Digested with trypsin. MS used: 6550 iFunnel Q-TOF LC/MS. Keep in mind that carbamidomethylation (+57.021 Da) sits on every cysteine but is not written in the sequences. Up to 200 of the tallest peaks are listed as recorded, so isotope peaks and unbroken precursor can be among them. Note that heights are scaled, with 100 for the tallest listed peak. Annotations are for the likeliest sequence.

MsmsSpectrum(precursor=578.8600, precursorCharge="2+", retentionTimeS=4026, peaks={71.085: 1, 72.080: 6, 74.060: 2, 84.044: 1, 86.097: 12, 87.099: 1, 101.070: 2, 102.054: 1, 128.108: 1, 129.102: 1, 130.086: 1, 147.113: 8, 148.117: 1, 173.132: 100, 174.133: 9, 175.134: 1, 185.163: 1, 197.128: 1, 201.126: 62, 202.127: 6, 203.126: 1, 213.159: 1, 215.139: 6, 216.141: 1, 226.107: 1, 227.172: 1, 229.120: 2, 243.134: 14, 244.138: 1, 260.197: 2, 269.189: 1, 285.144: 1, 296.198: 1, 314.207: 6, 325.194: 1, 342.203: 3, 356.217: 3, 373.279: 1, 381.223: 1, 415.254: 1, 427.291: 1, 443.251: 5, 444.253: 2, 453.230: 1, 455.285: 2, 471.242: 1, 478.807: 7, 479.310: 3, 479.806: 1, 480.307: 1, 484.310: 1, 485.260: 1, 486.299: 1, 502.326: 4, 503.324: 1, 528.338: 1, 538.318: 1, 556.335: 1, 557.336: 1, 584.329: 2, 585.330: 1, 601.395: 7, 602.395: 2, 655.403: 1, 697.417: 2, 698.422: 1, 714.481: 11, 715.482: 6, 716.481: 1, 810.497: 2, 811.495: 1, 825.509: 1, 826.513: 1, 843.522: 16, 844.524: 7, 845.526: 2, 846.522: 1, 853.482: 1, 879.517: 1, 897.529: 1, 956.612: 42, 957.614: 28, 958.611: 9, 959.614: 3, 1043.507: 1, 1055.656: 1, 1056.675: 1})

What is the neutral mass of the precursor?
With 1.00728 as the proton mass, (m/z − 1.00728) × 2 = 1155.705 Da.

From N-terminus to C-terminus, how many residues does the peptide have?
Length: 10 residues.

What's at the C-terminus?
That is lysine (K).

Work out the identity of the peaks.
147.113 -> y1, 260.197 -> y2, 373.279 -> y3, 502.326 -> y4, 601.395 -> y5, 714.481 -> y6, 843.522 -> y7, 956.612 -> y8, 478.807 -> y8^2+, 1055.656 -> y9, 528.338 -> y9^2+, 201.126 -> b2, 314.207 -> b3, 443.251 -> b4, 556.335 -> b5, 655.403 -> b6, 897.529 -> b8, 129.102 -> y1-H2O, 130.086 -> y1-NH3, 484.310 -> y4-H2O, 825.509 -> y7-H2O, 296.198 -> b3-H2O, 538.318 -> b5-H2O, 879.517 -> b8-H2O, 74.060 -> a1, 173.132 -> a2, 415.254 -> a4, 185.163 -> int(VL-CO), 213.159 -> int(VL), 215.139 -> int(LE-CO), 229.120 -> int(VE), 243.134 -> int(LE), 342.203 -> int(VLE), 356.217 -> int(LEI), 455.285 -> int(VLEI), 471.242 -> int(EIVE), 72.080 -> Imm-V, 84.044 -> Imm-E-H2O, 86.097 -> Imm-L/I, 102.054 -> Imm-E, 87.099 -> Imm-L/I isotope, 148.117 -> y1 isotope, 216.141 -> int(LE-CO) isotope, 244.138 -> int(LE) isotope, 444.253 -> b4 isotope, 479.310 -> y8^2+ isotope, 503.324 -> y4 isotope, 557.336 -> b5 isotope, 602.395 -> y5 isotope, 715.482 -> y6 isotope, 716.481 -> y6 2nd isotope, 826.513 -> y7-H2O isotope, 844.524 -> y7 isotope, 845.526 -> y7 2nd isotope, 846.522 -> y7 3rd isotope, 957.614 -> y8 isotope, 958.611 -> y8 2nd isotope, 959.614 -> y8 3rd isotope

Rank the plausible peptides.
1. TVLEIVELIK: high, 99%